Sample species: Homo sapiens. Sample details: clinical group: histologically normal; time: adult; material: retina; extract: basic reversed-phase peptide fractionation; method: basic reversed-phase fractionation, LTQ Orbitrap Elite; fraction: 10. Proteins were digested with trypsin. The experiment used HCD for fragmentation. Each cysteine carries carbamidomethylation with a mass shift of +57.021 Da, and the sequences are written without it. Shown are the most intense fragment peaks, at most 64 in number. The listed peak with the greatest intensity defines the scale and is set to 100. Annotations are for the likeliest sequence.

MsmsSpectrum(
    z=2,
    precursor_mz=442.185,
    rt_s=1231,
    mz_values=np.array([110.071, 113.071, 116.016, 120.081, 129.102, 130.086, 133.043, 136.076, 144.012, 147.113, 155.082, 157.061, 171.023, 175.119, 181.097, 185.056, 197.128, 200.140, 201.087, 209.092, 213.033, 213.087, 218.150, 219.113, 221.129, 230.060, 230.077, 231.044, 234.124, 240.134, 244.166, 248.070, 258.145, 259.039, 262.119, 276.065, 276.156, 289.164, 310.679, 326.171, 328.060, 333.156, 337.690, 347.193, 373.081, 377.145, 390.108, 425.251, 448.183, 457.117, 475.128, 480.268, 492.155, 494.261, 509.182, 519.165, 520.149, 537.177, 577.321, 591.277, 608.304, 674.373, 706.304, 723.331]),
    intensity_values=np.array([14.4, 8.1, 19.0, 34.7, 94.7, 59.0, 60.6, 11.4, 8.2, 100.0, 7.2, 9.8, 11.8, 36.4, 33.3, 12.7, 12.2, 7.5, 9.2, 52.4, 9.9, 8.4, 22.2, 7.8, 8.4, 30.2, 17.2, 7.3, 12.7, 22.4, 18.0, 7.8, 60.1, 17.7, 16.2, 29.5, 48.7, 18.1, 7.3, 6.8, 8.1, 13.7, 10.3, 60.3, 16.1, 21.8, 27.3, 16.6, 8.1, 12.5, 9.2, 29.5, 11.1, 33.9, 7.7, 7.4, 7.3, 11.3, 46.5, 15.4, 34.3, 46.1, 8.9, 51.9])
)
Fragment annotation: 147.113: y1 +K; 276.156: y2 +E; 347.193: y3 +A; 494.261: y4 +F; 608.304: y5 +N; 723.331: y6 +D; 276.065: b2 +CD; 390.108: b3 +N; 537.177: b4 +F; 129.102: y1-H2O; 130.086: y1-NH3; 258.145: y2-H2O; 591.277: y5-NH3; 706.304: y6-NH3; 373.081: b3-NH3; 519.165: b4-H2O; 520.149: b4-NH3; 133.043: a1; 248.070: a2; 509.182: a4; 201.087: int. AE; 219.113: int. FA; 230.077: int. DN; 234.124: int. NF-CO; 262.119: int. NF; 333.156: int. NFA; 377.145: int. DNF; 448.183: int. DNFA; 120.081: imm. F
Plausible peptides: {"CDNFAEK": "99%"}
Chemical formula: C36H54N10O14S | Bond coverage: 6 of 6 | Species: Homo sapiens | Measured neutral mass: 882.355 Da | Order not shown by the fragments: none